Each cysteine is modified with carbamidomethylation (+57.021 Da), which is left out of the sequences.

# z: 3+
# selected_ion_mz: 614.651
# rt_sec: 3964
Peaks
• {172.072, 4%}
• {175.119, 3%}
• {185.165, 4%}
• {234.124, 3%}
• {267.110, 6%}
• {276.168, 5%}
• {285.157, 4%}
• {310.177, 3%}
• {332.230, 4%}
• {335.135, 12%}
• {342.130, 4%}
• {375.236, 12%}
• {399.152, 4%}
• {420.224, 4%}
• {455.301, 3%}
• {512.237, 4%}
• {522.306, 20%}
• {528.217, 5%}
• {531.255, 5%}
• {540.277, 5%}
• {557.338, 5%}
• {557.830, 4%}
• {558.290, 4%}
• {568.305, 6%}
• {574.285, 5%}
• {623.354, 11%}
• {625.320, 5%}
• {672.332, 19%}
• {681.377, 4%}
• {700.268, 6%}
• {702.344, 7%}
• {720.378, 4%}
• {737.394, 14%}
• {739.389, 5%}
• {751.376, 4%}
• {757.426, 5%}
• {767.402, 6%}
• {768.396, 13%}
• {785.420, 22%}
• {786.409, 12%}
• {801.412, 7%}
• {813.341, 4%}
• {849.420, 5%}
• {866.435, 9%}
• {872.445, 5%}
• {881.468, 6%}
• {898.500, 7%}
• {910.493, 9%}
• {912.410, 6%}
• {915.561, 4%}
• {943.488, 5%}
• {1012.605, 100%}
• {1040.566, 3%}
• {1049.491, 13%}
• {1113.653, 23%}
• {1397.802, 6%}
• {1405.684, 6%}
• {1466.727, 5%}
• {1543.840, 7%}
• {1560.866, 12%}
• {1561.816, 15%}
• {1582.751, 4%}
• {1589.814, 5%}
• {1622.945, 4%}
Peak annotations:
y6: 574.285
y7: 702.344
y8: 801.412
y9: 872.445
y10: 943.488
b15-18: 1466.727
Candidate: GDLWTLGGVAAVQESGGPK - 90%
Chemical formula: C81H128N22O27 | Calculated monoisotopic mass: 1840.9319 Da | Intensity explained: 6% | Cleavages seen: 5 of 18 | Protein match: Cytochrome c peroxidase, mitochondrial (CCP1, Q5AEN1) | Protein positions: 176-194 | Protein's organism: Candida albicans | Observed mass: 1840.931 Da

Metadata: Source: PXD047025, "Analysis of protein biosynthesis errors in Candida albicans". Taxon: Candida albicans. Sample details: strain: T0; genotype: wild type; material: cells; medium: YPD; time: exponential phase (OD 1.0-1.5). Enzyme used for proteolysis: trypsin. Measurements were performed with Q Exactive as the instrument.